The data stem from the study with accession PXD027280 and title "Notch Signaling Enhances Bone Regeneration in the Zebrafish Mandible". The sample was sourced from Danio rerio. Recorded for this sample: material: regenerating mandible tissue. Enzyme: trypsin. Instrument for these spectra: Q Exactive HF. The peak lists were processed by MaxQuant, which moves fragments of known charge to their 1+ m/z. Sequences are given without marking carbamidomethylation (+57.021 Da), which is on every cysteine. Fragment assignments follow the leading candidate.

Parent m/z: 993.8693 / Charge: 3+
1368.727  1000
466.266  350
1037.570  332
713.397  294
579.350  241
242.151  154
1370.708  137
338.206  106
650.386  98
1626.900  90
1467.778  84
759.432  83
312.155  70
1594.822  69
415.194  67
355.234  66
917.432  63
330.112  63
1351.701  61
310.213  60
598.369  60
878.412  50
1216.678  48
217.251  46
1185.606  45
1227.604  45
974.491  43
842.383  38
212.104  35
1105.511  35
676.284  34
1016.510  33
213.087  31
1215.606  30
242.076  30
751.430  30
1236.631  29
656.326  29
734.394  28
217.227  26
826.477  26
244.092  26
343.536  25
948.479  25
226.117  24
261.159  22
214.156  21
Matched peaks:
261.16	y2 +NK
713.40	y6
826.48	y7 +L
1037.57	y9 +PN
1368.73	y12 +PSF
1467.78	y13 +V
734.39	y13 2+
242.15	b2 +QL
355.23	b3 +I
1351.70	y12-NH3
338.21	b3-NH3
466.27	b4-NH3
579.35	b5-NH3
650.39	b6-NH3
751.43	b7-NH3
1594.82	b15-NH3
214.16	a2
212.10	int. PN
Suggested sequence: QLIQIATSSDDVLQVPSFPNLPNIQNK
How sure: 0.90
Error: +5.0 ppm
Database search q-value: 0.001
From protein: Uncharacterized protein col6a3 isoform X1 (col6a3, A0AC58GGD6)
Position in protein: 12155-12181
Taxon: Danio rerio
Observed mass: 2978.586 Da
Residues the ladder does not order: Q1-L2, Q4-Q14, P16-F18, P19-N20, P22-Q25, N26-K27